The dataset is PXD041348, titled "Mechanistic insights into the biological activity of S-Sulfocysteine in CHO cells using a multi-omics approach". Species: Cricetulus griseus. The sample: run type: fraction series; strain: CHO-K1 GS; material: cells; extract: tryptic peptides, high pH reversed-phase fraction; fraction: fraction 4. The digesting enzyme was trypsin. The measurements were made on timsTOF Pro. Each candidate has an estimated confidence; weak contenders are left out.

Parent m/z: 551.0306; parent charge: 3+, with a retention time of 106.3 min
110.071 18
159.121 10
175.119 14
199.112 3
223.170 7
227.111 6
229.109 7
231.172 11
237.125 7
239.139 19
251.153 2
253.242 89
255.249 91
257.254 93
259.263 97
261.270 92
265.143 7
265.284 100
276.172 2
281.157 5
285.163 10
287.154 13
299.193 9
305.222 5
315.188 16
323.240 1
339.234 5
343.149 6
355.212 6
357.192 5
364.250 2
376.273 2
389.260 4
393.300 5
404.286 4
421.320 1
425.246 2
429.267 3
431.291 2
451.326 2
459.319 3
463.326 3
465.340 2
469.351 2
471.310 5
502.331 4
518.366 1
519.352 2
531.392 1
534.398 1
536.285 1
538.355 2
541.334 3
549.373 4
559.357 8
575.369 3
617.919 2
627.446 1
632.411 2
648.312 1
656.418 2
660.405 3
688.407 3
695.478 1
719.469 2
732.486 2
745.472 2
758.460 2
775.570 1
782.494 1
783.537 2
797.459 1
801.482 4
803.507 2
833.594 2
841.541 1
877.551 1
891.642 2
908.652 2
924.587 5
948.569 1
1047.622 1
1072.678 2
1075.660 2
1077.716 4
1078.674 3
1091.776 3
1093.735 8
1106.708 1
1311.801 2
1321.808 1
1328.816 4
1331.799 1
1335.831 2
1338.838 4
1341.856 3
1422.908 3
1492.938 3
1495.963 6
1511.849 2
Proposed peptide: [+304.2071]-IK[+304.2071]LEGIITR
Estimated probability: 90%
Elemental formula: C63[13C]14H137N15[15N]4O19
Calculated monoisotopic mass: 1650.0689 Da
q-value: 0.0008
Stretches of unproven order: I1-K2
Ions assigned:
y1+ 175.119
y2+ 276.172
y4+ 502.331
b4-NH3++ 538.355
y5+ 559.357
b5++ 575.369
y6+ 688.407
y7+ 801.482